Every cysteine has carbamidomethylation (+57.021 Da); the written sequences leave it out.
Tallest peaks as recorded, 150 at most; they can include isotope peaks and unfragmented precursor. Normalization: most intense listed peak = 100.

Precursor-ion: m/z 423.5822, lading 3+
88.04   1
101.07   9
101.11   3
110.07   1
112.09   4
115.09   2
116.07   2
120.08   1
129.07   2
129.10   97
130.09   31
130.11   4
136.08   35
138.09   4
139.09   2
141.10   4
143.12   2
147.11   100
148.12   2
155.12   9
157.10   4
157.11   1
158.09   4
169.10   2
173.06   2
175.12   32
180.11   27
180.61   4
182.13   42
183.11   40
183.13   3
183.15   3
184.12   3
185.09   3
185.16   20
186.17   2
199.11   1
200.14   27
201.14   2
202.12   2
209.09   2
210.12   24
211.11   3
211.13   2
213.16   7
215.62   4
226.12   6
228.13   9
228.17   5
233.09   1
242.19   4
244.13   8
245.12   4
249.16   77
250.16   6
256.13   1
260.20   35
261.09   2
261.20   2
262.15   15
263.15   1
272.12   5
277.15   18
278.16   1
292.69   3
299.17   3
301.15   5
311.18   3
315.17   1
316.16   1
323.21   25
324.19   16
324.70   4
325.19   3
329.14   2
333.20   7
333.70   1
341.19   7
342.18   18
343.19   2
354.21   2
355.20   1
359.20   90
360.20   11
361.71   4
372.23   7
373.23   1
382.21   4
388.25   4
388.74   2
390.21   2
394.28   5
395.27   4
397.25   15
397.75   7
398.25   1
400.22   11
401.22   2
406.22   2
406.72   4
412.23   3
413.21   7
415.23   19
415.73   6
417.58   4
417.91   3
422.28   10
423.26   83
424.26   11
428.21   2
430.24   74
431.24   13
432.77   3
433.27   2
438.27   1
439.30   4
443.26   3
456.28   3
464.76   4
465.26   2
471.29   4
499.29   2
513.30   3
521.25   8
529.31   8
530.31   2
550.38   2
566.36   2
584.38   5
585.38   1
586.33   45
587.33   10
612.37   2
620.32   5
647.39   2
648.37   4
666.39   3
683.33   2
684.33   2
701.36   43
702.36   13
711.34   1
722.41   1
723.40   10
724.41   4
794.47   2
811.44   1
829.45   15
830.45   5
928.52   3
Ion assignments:
175.12,y1 +R
262.15,y2 +S
359.20,y3 +P
180.11,y3^2
430.24,y4 +A
215.62,y4^2
529.31,y5 +V
586.33,y6 +G
701.36,y7 +D
829.45,y8 +K
415.23,y8^2
928.52,y9 +V
464.76,y9^2
228.13,b2 +QV
157.11,y1-H2O
158.09,y1-NH3
245.12,y2-NH3
341.19,y3-H2O
342.18,y3-NH3
412.23,y4-H2O
413.21,y4-NH3
684.33,y7-NH3
811.44,y8-H2O
406.22,y8-H2O^2
406.72,y8-NH3^2
210.12,b2-H2O
211.11,b2-NH3
323.21,b3-H2O
324.19,b3-NH3
550.38,b5-H2O
666.39,b6-NH3
333.20,b6-H2O^2
722.41,b7-H2O
723.40,b7-NH3
361.71,b7-H2O^2
101.07,a1
200.14,a2
417.58,p-H2O^3
129.10,internal GV-CO
141.10,internal AP-CO
157.10,internal GV
169.10,internal AP
173.06,internal DG
185.09,internal PS
185.16,internal VL-CO
213.16,internal VL
228.17,internal VK
244.13,internal KD
256.13,internal APS
272.12,internal DGV
301.15,internal KDG
355.20,internal VAPS
400.22,internal VKDG
456.28,internal LVKD
88.04,imm(D)
101.11,imm(K)
112.09,imm(R-NH3)
130.11,internal GV-CO 13C
180.61,y3^2 13C
186.17,internal VL-CO 13C
201.14,a2 13C
211.13,b2-H2O 13C
263.15,y2 13C
325.19,b3-NH3 13C
333.70,b6-H2O^2 13C
360.20,y3 13C
401.22,internal VKDG 13C
415.73,y8^2 13C
417.91,p-H2O^3 13C
431.24,y4 13C
465.26,y9^2 13C
530.31,y5 13C
587.33,y6 13C
702.36,y7 13C
724.41,b7-NH3 13C
830.45,y8 13C
Proposed sequence: QVLVKDGVAPSR
How sure: 99%
Share of listed intensity explained: 56%
Bond coverage: 10 of 11
Residues whose order the peaks leave open: Q1-V2

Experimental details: Enzymatic digestion was performed using trypsin. Tandem mass spectra were obtained on Q Exactive by means of HCD fragmentation.